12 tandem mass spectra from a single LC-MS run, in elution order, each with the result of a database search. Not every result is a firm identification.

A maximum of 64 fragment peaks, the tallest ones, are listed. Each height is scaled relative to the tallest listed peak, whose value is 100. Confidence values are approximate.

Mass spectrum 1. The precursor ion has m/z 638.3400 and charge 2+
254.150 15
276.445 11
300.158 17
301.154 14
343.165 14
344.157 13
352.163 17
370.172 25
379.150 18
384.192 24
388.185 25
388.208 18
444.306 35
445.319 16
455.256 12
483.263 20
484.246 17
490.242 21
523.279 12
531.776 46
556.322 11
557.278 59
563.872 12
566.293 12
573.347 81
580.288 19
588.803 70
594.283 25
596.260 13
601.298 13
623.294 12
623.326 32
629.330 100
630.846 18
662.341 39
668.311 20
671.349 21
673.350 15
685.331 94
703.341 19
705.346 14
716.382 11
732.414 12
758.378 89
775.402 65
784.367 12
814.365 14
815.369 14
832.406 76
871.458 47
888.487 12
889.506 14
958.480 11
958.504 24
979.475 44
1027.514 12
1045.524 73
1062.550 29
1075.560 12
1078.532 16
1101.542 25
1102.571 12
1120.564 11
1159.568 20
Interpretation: VNSSLSDELRR [99%]
PTMs: none
Calculated monoisotopic mass: 1274.6579 Da
Mass error: +5.9 ppm
Explained intensity: 52%
Cleavages seen: 8 of 10
Fragment matches: 301.15: b3, 370.17: b4-18, 388.19: b4, 388.21: y6(2+), 444.31: y3, 483.26: b5-18, 484.25: b5-17, 531.78: y9(2+), 556.32: y4-17, 573.35: y4, 580.29: y10-17(2+), 588.80: y10(2+), 629.33: precursor-18(2+), 671.35: y5-17, 758.38: y6-17, 775.40: y6, 814.37: b8-18, 815.37: b8-18 isotope, 871.46: y7-17, 888.49: y7, 958.50: y8-17, 1045.52: y9-17, 1062.55: y9, 1101.54: b10, 1159.57: y10-17

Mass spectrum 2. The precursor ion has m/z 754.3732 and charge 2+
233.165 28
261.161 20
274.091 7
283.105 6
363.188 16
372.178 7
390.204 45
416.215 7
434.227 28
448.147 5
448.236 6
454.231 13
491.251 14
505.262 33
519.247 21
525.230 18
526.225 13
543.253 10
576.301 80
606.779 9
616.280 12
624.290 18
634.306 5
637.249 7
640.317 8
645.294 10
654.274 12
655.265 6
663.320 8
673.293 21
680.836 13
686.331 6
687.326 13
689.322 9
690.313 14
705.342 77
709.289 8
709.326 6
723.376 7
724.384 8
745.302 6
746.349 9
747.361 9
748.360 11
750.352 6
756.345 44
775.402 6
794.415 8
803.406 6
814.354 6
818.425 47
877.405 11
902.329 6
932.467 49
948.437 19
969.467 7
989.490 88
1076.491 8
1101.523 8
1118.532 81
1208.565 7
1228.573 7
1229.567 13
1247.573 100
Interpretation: FLEEGNLEAAASEK [99%]
PTMs: none
Calculated monoisotopic mass: 1506.7202 Da
Mass error: +7.7 ppm
Explained intensity: 70%
Cleavages seen: 11 of 13
Fragment matches: 233.17: a2, 261.16: b2, 363.19: y3, 372.18: LEE internal, 390.20: b3, 416.22: y4-18, 434.23: y4, 491.25: a4, 505.26: y5, 519.25: b4, 576.30: y6, 624.29: y12(2+), 673.29: b6-17, 680.84: y13(2+), 687.33: y7-18, 690.31: b6, 705.34: y7, 775.40: a7, 803.41: b7, 818.43: y8, 932.47: y9, 989.49: y10, 1101.52: y11-17, 1118.53: y11, 1229.57: y12-18, 1247.57: y12

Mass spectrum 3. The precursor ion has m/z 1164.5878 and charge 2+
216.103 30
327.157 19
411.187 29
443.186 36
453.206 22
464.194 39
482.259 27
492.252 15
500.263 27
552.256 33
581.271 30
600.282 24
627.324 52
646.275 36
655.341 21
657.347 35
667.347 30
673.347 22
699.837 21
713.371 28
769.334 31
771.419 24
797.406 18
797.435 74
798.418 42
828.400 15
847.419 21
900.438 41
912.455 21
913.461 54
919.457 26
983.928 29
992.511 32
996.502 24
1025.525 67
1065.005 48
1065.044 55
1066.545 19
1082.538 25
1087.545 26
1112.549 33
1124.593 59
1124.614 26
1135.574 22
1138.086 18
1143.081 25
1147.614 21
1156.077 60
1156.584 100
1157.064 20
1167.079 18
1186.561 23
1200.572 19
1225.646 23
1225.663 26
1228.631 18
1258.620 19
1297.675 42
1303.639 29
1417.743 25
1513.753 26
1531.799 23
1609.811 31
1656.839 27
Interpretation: SLGSLSQGSTNATVLDVAQTGGHK [90%]
PTMs: none
Calculated monoisotopic mass: 2327.1717 Da
Mass error: -4.6 ppm
Explained intensity: 34%
Cleavages seen: 8 of 23
Fragment matches: 627.32: y6, 655.34: b7-18, 673.35: b7, 797.44: y8, 900.44: b10-18, 912.46: y9, 992.51: y20(2+), 1025.53: y10, 1082.54: b23-18(2+), 1112.55: y23-17(2+), 1124.61: y11, 1156.08: precursor-17(2+), 1156.58: precursor-17(2+) isotope, 1186.56: b13-18, 1225.65: y12, 1303.64: b14, 1513.75: b16-18

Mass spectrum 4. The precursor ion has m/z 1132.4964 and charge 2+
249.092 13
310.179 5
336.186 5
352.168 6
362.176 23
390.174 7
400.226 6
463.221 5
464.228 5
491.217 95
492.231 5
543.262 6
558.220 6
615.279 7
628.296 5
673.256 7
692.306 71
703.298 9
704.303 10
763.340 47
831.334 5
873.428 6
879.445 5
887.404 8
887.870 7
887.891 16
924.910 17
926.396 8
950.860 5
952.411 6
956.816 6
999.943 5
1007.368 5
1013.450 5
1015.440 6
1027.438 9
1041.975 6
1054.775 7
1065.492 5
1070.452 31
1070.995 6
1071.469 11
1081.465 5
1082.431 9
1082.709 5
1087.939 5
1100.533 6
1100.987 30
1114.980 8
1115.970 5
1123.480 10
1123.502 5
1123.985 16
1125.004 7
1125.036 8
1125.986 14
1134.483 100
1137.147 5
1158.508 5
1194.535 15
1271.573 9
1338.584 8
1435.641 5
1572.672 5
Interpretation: TM[Oxidation]IEPDQYSLGSYAPM[Oxidation]SEGR [99%]
PTMs: oxidation on M2 and oxidation on M16
Calculated monoisotopic mass: 2262.9773 Da
Mass error: +0.4 ppm
Explained intensity: 47%
Cleavages seen: 10 of 19
Fragment matches: 249.09: b2, 362.18: b3, 463.22: a4, 491.22: b4, 692.31: y6, 703.30: b6, 763.34: y7, 887.40: y16(2+), 926.40: y8, 999.94: y18-17(2+), 1013.45: y9, 1070.45: y10, 1081.47: b9, 1123.48: precursor-18(2+), 1123.99: precursor-17(2+), 1194.54: b10, 1338.58: b12, 1572.67: b14

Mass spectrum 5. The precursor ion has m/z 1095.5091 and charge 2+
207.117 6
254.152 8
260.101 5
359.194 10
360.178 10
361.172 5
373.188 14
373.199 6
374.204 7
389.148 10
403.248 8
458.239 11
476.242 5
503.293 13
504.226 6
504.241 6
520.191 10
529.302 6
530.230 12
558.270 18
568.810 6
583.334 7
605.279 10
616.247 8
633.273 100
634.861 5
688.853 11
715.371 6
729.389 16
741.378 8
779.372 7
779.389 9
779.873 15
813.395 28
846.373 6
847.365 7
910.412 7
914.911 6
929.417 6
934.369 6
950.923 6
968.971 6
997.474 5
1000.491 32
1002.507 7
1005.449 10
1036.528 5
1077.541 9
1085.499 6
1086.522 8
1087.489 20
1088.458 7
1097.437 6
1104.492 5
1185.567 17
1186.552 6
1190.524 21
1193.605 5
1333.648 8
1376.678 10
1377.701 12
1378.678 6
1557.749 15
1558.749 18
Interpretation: MIQMEPQFGGAPC[Propionamide]PETVQR [90%]
PTMs: propionamide on C13
Calculated monoisotopic mass: 2189.0068 Da
Mass error: -1.4 ppm
Explained intensity: 46%
Cleavages seen: 7 of 18
Fragment matches: 373.19: b3, 389.15: QME internal, 503.29: y4, 504.23: b4, 558.27: PQFGGA internal, 605.28: a5, 616.25: b5-17, 633.27: b5, 729.39: y6, 779.37: y14(2+), 1000.49: y8, 1005.45: b8, 1086.52: precursor-18(2+), 1185.57: y11, 1190.52: b11, 1557.75: y14, 1558.75: y14 isotope

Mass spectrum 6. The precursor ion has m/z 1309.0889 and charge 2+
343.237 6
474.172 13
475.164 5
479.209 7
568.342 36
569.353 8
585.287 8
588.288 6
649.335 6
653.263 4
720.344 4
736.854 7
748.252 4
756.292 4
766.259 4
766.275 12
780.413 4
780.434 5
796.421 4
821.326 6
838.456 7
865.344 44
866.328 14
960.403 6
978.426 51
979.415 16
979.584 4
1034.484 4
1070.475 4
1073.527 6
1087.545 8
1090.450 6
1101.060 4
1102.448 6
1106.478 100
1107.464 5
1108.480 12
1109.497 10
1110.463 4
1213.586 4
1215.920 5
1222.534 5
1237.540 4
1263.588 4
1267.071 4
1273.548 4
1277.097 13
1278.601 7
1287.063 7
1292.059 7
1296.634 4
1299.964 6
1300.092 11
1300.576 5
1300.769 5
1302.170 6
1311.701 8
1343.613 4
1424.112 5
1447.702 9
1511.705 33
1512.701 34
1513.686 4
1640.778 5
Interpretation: DPC[Propionamide]SYEVLQPSDIM[Oxidation]DGPDPGAPVK [90%]
PTMs: propionamide on C3 and oxidation on M14
Calculated monoisotopic mass: 2616.1724 Da
Mass error: -3.5 ppm
Explained intensity: 56%
Cleavages seen: 8 of 23
Fragment matches: 343.24: y3, 474.17: b4, 568.34: y6, 748.25: b6-18, 766.28: b6, 780.43: y8, 865.34: b7, 960.40: b8-18, 978.43: b8, 1106.48: b9, 1273.55: b11-17, 1277.10: precursor-64(2+), 1300.09: precursor-18(2+), 1300.58: precursor-17(2+), 1511.71: y15, 1512.70: y15 isotope

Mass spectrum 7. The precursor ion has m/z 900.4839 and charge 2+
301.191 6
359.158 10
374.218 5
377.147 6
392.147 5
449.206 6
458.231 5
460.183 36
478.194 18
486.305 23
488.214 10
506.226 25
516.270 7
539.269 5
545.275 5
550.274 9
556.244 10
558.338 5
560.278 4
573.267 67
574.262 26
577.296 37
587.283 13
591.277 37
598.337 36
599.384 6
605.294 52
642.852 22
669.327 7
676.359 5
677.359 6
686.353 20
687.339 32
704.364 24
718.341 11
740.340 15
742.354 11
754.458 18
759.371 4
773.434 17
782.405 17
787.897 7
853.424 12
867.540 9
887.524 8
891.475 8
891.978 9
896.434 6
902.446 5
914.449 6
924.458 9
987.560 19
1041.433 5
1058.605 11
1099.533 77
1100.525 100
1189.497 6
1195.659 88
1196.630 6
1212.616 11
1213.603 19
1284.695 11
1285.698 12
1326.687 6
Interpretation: LLSDSPEATLC[Propionamide]LPLTR [90%]
PTMs: propionamide on C11
Calculated monoisotopic mass: 1798.9499 Da
Mass error: +1.9 ppm
Explained intensity: 15%
Cleavages seen: 7 of 15
Fragment matches: 486.31: y4, 516.27: b5, 599.38: y5, 642.85: y11(2+), 677.36: y12-18(2+), 742.35: b7, 773.43: y6, 891.48: precursor-18(2+), 891.98: precursor-17(2+), 896.43: b9-18, 914.45: b9, 987.56: y8, 1058.61: y9, 1284.70: y11, 1285.70: y11 isotope

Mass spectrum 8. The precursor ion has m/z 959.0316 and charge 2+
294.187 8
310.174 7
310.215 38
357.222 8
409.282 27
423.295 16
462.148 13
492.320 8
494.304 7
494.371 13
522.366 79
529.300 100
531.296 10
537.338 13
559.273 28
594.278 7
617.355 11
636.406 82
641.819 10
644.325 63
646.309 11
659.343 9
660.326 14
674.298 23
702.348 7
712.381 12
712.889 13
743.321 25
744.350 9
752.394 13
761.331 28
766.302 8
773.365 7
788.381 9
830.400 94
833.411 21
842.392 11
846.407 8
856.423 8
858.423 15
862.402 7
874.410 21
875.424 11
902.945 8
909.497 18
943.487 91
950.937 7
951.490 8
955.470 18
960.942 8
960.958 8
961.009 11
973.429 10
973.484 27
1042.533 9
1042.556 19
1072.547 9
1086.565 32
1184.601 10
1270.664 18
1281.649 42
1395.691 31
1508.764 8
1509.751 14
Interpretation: VPIVINPNAYDNLAIYK [99%]
PTMs: none
Calculated monoisotopic mass: 1916.0407 Da
Mass error: +4.1 ppm
Explained intensity: 29%
Cleavages seen: 8 of 16
Fragment matches: 310.17: y2, 310.22: b3, 409.28: b4, 423.30: PIVI internal, 494.30: y4, 494.37: a5, 522.37: b5, 537.34: PIVIN internal, 636.41: b6, 909.50: y16(2+), 1184.60: y10, 1281.65: y11, 1395.69: y12, 1508.76: y13
Likely interfering peptide: ISVGSDSDLVIWDPDAVK (2+, m/z 958.49): 529.30: y5, 559.27: b6, 644.33: y6, 646.31: b7, 761.33: b8, 830.40: y7, 943.49: y8, 973.48: b10, 1042.56: y9, 1086.57: b11, 1270.66: y11

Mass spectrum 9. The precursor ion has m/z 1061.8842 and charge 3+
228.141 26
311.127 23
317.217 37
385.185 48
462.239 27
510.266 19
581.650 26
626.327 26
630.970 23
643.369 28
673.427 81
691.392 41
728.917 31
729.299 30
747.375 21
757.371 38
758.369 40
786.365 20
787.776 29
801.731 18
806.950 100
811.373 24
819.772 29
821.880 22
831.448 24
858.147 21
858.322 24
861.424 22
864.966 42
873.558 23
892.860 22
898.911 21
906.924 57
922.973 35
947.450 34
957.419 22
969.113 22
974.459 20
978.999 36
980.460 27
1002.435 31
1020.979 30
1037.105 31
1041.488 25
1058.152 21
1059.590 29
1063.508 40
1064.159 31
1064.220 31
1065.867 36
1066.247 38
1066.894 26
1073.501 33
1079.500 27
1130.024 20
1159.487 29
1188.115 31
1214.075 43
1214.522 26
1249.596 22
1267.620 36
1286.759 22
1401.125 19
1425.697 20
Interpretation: ANQAIQMAC[Propionamide]QNLVDPGSSPSQVLSAATIVAK [60%]; else none of these [40%]
Fragment matches: 317.22: y3, 385.19: b4, 626.33: b6, 673.43: y7, 757.37: b7, 806.95: y17(2+), 811.37: b8-17, 974.46: a9, 1002.44: b9

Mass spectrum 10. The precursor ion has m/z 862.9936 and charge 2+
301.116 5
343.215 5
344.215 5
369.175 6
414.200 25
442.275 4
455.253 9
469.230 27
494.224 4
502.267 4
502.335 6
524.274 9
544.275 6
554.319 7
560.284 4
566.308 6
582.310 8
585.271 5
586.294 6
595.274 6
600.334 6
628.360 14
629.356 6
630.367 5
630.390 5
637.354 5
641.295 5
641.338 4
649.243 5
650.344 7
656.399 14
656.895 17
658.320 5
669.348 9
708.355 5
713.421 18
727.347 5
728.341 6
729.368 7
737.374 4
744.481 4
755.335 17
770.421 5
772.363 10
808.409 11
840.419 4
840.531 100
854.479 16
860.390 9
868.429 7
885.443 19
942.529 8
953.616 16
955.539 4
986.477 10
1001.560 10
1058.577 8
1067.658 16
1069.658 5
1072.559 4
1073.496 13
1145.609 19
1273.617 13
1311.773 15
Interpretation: IGENPFNLPLQTLIR [99%]
PTMs: none
Calculated monoisotopic mass: 1723.9621 Da
Mass error: +6.1 ppm
Explained intensity: 49%
Cleavages seen: 7 of 14
Fragment matches: 301.12: GEN internal, 414.20: b4, 494.22: b5-17, 502.34: y4, 630.39: y5, 641.30: b6-17, 656.40: y11(2+), 656.90: y11(2+) isotope, 658.32: b6, 713.42: y12(2+), 755.34: b7-17, 772.36: b7, 840.53: y7, 854.48: precursor-17(2+), 868.43: b8-17, 885.44: b8, 953.62: y8, 1067.66: y9, 1311.77: y11

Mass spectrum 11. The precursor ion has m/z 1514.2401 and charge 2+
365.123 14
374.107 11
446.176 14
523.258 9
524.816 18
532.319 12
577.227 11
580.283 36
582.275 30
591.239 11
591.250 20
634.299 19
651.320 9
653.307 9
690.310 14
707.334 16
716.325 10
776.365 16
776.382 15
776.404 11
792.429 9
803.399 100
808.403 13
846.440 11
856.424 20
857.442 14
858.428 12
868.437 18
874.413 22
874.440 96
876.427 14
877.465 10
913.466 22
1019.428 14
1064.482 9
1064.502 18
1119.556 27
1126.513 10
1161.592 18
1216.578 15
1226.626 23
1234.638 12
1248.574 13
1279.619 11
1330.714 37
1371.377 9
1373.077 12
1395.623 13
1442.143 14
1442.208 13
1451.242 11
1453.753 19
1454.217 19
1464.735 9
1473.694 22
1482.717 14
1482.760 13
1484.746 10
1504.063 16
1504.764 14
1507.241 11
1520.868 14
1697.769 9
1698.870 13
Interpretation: VSM[Oxidation]ELGGLAPFIVFDSANVDQAVAGAM[Oxidation]ASK [90%]
PTMs: oxidation on M3 and oxidation on M27
Calculated monoisotopic mass: 3026.4729 Da
Mass error: -2.4 ppm
Explained intensity: 36%
Cleavages seen: 10 of 29
Fragment matches: 523.26: y5, 580.28: y6, 634.30: y7-17, 651.32: y7, 690.31: b7, 803.40: b8, 846.44: a9, 856.42: b9-18, 874.44: b9, 1064.50: y11, 1226.63: y25(2+), 1330.71: b13, 1464.74: y29(2+), 1697.77: y17

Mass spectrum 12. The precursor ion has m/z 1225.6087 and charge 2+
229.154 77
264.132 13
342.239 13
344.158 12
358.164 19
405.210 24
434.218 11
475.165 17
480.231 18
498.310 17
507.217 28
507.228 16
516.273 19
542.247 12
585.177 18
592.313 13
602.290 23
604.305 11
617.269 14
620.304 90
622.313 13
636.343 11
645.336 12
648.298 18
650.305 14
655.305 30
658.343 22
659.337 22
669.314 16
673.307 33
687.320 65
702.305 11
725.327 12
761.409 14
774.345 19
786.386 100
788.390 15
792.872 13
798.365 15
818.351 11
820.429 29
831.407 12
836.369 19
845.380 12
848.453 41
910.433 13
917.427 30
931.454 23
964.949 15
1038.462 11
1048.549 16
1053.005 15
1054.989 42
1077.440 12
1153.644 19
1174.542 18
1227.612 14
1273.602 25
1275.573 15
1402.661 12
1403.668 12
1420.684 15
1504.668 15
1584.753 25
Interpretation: KMEFLHEQMVHFLQSMDTAK [55%]; else PREHHGRGGM[Oxidation]LSASAETLPAGFR [15%]; else none of these [30%]
Fragment matches (best match): 434.22: y4, 786.39: b6, 1174.54: b9, 1273.60: b10

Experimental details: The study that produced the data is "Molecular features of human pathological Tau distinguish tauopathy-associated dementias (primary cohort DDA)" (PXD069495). In terms of species, the sample is from Homo sapiens. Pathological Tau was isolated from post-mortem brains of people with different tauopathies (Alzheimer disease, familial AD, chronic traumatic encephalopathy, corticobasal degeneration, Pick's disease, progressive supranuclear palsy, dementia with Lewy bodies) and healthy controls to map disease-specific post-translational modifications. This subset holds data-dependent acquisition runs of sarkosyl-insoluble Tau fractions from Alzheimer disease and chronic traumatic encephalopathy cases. Experimental condition: material: cerebral cortex; clinical group: chronic traumatic encephalopathy; extract: sarkosyl-insoluble fraction. The proteins had been digested by trypsin. Source instrument: timsTOF Pro.